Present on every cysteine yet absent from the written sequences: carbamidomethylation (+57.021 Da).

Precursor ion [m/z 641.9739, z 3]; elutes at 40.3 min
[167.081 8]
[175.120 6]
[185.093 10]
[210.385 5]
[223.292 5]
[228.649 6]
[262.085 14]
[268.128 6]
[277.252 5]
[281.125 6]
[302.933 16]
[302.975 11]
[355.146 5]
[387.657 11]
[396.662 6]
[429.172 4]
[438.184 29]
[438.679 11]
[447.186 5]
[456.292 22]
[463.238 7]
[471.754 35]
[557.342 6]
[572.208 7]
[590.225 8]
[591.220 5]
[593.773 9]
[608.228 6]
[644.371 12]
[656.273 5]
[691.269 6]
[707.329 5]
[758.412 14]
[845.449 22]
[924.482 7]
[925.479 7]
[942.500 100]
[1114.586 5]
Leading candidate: TCSTSATTTAPSNSTPIAR
Probability correct: 99%
PTMs: only the fixed ones
Chemical formula: C76H130N24O32S
Monoisotopic mass: 1922.9004 Da
Precursor error: -0.3 ppm
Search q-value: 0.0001
Neutral mass: 1922.900 Da
Order not fixed by the main ion series: T1-C2, S3-A6, T9-A10, P16-A18
Peaks accounted for: y1 +R (175.120) | y4 +PIA (456.292) | y4²⁺ (228.649) | y5 +T (557.342) | y6 +S (644.371) | y7 +N (758.412) | y8 +S (845.449) | y9 +P (942.500) | y9²⁺ (471.754) | y11 +TA (1114.586) | b2 +TC (262.085) | b6 (608.228) | y9-H2O (924.482) | y9-NH3 (925.479) | y9-NH3²⁺ (463.238) | b6-H2O (590.225) | b7-H2O (691.269) | internal PS-H2O (167.081) | internal PS (185.093)

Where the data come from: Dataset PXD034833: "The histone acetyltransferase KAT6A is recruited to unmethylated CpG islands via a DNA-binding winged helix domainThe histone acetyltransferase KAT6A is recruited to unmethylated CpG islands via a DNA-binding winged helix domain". Taxonomy: Homo sapiens. Sample details: strain: HEK293; material: cells; extract: FLAG immunoprecipitation. Enzymatic digestion was performed using trypsin. Instrument and fragmentation method: Q Exactive HF, HCD.